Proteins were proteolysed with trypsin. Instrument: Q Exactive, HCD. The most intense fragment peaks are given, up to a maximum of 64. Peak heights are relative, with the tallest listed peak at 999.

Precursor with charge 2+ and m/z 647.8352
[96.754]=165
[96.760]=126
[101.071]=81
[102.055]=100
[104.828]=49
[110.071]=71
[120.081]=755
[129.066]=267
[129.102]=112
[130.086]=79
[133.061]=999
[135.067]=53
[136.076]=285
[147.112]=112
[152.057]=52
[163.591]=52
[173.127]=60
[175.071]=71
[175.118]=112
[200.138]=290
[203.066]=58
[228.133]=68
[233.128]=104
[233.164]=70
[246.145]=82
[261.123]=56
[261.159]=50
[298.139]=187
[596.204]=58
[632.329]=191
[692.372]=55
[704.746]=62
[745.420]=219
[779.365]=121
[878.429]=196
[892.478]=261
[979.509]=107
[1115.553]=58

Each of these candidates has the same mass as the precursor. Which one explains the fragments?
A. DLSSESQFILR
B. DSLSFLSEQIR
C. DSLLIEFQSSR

Answer: B, DSLSFLSEQIR. Matched ions (b and y): 3 for A, 6 for B and 3 for C.

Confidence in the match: high, 99%
Fragment assignments:
mz,ion
175.118,y1+
632.329,y5+
745.420,y6+
892.478,y7+
979.509,y8+
203.066,b2+
298.139,b3-H2O+
175.071,a2+
101.071,imm. Q
102.055,imm. E
120.081,imm. F